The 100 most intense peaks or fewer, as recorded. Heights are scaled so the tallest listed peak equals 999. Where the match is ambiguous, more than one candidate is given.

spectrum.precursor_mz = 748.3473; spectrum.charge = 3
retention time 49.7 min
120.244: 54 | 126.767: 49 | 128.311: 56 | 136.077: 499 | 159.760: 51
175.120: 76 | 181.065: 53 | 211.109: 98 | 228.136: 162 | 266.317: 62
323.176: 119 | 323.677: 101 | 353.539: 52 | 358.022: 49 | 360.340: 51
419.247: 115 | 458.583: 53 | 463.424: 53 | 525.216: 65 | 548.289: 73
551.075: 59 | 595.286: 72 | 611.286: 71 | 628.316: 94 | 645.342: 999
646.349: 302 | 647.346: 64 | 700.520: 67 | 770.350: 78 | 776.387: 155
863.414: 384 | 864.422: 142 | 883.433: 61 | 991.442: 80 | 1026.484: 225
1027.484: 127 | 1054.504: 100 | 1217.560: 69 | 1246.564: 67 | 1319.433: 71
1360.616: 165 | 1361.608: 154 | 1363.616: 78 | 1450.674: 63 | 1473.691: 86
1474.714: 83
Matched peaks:
y5	645.342
Y immonium	136.077
y7	863.414
y5 13C	646.349
y8	1026.484
y11	1360.616
b2	228.136
y6	776.387
y11 13C	1361.608
y7 13C	864.422
y8 13C	1027.484
y5²⁺	323.176
y3	419.247
y5²⁺ 13C	323.677
b9	1054.504
b2-NH3	211.109
y5-NH3	628.316
y12	1473.691
b11-NH3	1363.616
b6	770.350
y1	175.120
y4	548.289
y9²⁺	595.286
b10	1217.560
y10	1246.564
y5 13C2	647.346
b7	883.433
Peptide candidates:
#1 VQEFEHINGYYSMPEMIR, firm
Molecular formula: C100H147N25O30S2
Monoisotopic mass: 2242.0187 Da
Precursor error: +0.6 ppm
Bond coverage: 12 of 17
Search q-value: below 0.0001
Taxon: Trichoplusia ni
Neutral mass: 2242.020 Da

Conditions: Organism(s): Trichoplusia ni. The sample: strain: High Five cells; material: purified recombinant human UBR4/KCMF1/CALM1 complex with copurified insect proteins; extract: HisTrap affinity and size-exclusion purification. The proteins had been digested by trypsin. For these measurements the instrument was Orbitrap Exploris 480 and fragmentation was done by HCD.